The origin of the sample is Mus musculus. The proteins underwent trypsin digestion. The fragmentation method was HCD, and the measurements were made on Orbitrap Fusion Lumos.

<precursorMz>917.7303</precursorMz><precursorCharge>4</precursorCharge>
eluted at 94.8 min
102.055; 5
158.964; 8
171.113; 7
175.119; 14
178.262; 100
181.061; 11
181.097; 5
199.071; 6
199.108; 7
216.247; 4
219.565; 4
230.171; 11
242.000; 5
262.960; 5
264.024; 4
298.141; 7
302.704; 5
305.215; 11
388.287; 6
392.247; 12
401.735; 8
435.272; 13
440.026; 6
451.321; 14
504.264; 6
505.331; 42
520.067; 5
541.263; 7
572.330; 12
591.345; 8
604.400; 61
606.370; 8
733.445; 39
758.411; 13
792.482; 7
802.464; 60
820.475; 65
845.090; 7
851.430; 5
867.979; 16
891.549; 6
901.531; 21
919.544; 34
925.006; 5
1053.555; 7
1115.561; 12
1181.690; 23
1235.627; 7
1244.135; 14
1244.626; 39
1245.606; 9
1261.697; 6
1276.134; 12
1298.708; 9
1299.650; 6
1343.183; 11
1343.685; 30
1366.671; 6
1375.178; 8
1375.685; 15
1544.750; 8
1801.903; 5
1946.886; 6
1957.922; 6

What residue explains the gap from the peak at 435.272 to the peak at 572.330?
It works out to 137.058, which fits histidine (H) (residue mass 137.059).

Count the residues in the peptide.
It has 26 residues.

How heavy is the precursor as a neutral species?
3666.892 Da. Working: subtract the proton mass 1.00728 from the m/z, then multiply by 4.

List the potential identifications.
  [TMTpro]-SLVESVPTPSM[Oxidation]NK[TMTpro]ESNVEEEVWHFLR, 99%

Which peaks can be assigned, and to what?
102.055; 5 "imm. E"
158.964; 8 "none"
171.113; 7 "internal PT-28"
175.119; 14 "y1"
178.262; 100 "none"
181.061; 11 "none"
181.097; 5 "internal PT-18"
199.071; 6 "none"
199.108; 7 "internal PT"
216.247; 4 "none"
219.565; 4 "none"
230.171; 11 "none"
242.000; 5 "none"
262.960; 5 "none"
264.024; 4 "none"
298.141; 7 "none"
302.704; 5 "none"
305.215; 11 "whole tag"
388.287; 6 "none"
392.247; 12 "b1"
401.735; 8 "none"
435.272; 13 "y3"
440.026; 6 "none"
451.321; 14 "none"
504.264; 6 "none"
505.331; 42 "b2"
520.067; 5 "none"
541.263; 7 "none"
572.330; 12 "y4"
591.345; 8 "none"
604.400; 61 "b3"
606.370; 8 "none"
733.445; 39 "b4"
758.411; 13 "y5"
792.482; 7 "a5"
802.464; 60 "b5-18"
820.475; 65 "b5"
845.090; 7 "none"
851.430; 5 "none"
867.979; 16 "none"
891.549; 6 "a6"
901.531; 21 "b6-18"
919.544; 34 "b6"
925.006; 5 "none"
1053.555; 7 "y14(2+)"
1115.561; 12 "y8"
1181.690; 23 "none"
1235.627; 7 "none"
1244.135; 14 "y18-64(2+)"
1244.626; 39 "y18-64(2+) 13C"
1245.606; 9 "none"
1261.697; 6 "none"
1276.134; 12 "y18(2+)"
1298.708; 9 "none"
1299.650; 6 "none"
1343.183; 11 "y20-64(2+)"
1343.685; 30 "y10"
1366.671; 6 "y20-17(2+)"
1375.178; 8 "y20(2+)"
1375.685; 15 "y20(2+) 13C"
1544.750; 8 "y12"
1801.903; 5 "none"
1946.886; 6 "none"
1957.922; 6 "none"

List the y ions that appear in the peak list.
y1, y3, y4, y5, y8, y10, y12, y14, y18 and y20.

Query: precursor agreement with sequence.
We calculate m/z 917.7285, so the error is +2.0 ppm.

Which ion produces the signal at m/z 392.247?
m/z 392.247 is labelled b1, which refers to the first residue (S), charge 1+.

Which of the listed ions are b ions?
b1, b2, b3, b4, b5 and b6.